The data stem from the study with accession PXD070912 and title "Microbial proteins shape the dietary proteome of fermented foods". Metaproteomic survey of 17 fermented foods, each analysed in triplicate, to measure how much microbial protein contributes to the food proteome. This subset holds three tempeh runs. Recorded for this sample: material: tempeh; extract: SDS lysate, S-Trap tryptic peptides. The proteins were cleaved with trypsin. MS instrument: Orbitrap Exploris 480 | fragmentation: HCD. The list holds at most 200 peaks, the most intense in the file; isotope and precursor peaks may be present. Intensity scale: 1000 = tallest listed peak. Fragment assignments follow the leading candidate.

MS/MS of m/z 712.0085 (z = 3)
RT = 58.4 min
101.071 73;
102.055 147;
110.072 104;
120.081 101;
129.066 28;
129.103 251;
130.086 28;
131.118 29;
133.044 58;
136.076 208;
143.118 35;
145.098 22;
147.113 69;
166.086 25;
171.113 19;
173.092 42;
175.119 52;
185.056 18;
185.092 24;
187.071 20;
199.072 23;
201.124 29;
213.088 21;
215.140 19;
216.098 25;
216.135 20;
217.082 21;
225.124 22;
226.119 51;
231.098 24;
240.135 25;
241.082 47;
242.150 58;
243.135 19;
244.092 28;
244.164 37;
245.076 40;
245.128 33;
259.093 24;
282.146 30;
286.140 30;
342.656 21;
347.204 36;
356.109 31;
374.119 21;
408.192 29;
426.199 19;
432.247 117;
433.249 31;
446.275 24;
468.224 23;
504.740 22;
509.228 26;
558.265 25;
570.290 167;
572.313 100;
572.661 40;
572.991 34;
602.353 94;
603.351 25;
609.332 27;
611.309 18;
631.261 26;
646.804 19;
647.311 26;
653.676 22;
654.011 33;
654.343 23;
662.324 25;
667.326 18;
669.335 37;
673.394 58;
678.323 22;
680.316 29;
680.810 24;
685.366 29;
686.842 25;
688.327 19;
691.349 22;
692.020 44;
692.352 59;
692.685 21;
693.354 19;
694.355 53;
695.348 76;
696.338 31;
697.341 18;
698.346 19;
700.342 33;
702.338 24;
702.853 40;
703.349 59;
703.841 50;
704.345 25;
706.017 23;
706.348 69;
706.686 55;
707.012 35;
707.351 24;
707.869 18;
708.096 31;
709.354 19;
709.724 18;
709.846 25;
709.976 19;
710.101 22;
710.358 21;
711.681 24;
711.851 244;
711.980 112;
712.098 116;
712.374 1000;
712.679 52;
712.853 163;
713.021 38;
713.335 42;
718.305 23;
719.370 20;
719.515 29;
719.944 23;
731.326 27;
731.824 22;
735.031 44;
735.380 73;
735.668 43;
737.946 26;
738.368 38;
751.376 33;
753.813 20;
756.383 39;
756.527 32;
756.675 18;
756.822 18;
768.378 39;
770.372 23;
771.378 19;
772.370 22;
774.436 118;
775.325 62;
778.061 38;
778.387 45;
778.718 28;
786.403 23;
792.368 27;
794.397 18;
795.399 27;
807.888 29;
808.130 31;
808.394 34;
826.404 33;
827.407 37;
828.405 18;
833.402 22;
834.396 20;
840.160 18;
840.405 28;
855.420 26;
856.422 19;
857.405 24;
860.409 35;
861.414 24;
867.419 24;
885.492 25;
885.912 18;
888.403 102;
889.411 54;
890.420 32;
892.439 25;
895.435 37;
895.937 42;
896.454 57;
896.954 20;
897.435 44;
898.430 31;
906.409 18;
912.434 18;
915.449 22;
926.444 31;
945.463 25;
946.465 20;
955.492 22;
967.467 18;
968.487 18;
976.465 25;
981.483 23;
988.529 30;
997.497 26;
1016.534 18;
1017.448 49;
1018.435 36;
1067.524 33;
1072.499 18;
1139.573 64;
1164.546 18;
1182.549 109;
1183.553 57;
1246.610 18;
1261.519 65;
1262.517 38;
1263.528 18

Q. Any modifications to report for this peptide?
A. Yes. Modification entry: carbamidomethylation on C6.

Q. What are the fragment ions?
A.
102.055: imm E
129.103: y1-H2O+
130.086: y1-NH3+
133.044: imm C(cam)
147.113: y1+
432.247: y4+
433.249: y4+ isotope
509.228: b9++
558.265: b5+
602.353: y6+
603.351: y6+ isotope
631.261: b11++
673.394: y7+
706.017: p-H2O+++
718.305: b6+
731.326: b13++
731.824: b13++ isotope
774.436: y8+
775.325: b7+
860.409: a8+
861.414: a8+ isotope
888.403: b8+
889.411: b8+ isotope
890.420: b8+ 2nd isotope
988.529: y10+
1017.448: b9+
1246.610: y12+
1261.519: b11+
1262.517: b11+ isotope
1263.528: b11+ 2nd isotope

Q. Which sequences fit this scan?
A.
- RGTNEC(cam)GIEEDVTAGLPSTK (high)